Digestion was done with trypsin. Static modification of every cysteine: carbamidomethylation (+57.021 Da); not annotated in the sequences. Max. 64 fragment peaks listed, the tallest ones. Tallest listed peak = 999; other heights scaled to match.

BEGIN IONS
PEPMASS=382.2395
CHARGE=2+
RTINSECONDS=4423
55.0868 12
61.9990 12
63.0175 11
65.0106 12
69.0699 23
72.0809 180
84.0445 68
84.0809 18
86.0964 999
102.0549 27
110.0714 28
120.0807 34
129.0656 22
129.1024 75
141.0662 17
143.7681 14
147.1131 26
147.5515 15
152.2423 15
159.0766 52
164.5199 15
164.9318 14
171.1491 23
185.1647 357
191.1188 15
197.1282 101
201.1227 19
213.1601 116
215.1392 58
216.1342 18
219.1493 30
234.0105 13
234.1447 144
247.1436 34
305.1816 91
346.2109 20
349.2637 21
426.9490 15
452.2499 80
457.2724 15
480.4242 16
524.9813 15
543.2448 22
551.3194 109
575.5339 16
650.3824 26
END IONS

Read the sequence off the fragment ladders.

Neutral mass 762.464 Da (precursor m/z 382.2395, 2+).

For the y series, read from the C-terminus and start from water plus a proton (19.018):
y1 147.1131: +128.0953 = K
y2 234.1447: +87.0316 = S
y3 305.1816: +71.0369 = A
y4 452.2499: +147.0683 = F
y5 551.3194: +99.0695 = V
y6 650.3824: +99.0630 = V
Step from the last y ion to MH+: 113.09 = L/I

Peptide matched to the spectrum: IVVFASK, computed mass 762.464 Da. The steps do not tell L from I, so the letters chosen there are not shown by the ladders.

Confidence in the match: secure
Matched peaks:
mz,ion
72.0809,V immonium
84.0809,K-NH3 immonium
86.0964,L/I immonium
120.0807,F immonium
129.1024,y1-H2O
141.0662,int AS-H2O
147.1131,y1
159.0766,int AS
185.1647,a2
213.1601,b2
216.1342,y2-H2O
219.1493,int VF-CO
234.1447,y2
247.1436,int VF
305.1816,y3
346.2109,int VVF
452.2499,y4
551.3194,y5
650.3824,y6